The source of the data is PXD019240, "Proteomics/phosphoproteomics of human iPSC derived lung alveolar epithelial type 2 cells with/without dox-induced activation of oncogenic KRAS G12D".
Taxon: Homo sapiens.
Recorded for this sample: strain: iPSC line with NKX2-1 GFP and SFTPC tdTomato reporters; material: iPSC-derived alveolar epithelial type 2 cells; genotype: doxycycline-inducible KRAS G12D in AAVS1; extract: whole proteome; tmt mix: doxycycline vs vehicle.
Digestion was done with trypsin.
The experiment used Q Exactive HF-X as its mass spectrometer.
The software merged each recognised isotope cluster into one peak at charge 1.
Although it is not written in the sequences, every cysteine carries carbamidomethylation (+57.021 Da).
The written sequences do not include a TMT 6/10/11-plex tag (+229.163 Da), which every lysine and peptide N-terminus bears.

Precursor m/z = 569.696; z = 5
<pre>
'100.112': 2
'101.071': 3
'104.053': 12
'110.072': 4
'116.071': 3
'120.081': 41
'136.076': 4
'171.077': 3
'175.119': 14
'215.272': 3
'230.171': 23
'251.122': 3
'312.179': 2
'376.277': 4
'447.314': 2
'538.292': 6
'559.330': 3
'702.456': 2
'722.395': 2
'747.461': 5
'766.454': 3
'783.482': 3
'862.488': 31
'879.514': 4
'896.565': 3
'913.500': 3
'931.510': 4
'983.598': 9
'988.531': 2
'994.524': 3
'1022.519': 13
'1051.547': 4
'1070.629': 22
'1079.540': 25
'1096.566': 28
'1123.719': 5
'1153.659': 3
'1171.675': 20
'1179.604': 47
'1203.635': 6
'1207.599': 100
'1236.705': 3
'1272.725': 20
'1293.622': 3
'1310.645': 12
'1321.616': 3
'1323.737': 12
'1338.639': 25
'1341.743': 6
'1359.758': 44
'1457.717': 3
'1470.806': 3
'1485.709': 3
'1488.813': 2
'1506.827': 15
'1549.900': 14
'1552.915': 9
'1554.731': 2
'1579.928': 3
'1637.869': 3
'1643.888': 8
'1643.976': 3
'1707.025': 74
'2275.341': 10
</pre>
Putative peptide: CKDCGQMFSTTSSLNKHR
Est. probability: 0.99
Runners-up: none close
Modified residues: only the fixed ones
Molecular formula: C110[13C]12H201N32[15N]3O36S3
Monoisotopic mass: 2843.4449 Da
Share of listed intensity explained: 70%
Measured neutral mass: 2843.444 Da
Stretches of unproven order: C1-K2, N15-K16
Annotated peaks:
175.12,y1
312.18,y2
783.48,y4
896.57,y5
983.60,y6
1070.63,y7
1171.68,y8
1272.73,y9
1359.76,y10
1506.83,y11
1637.87,y12
747.46,b2
862.49,b3
1022.52,b4
1079.54,b5
1207.60,b6
1338.64,b7
1485.71,b8
766.45,y4-NH3
1153.66,y8-H2O
1341.74,y10-H2O
1488.81,y11-H2O
1321.62,b7-NH3
1554.73,b9-H2O
994.52,a4
1051.55,a5
1179.60,a6
1310.65,a7
1457.72,a8
101.07,imm(Q)
104.05,imm(M)
110.07,imm(H)
120.08,imm(F)
230.17,whole tag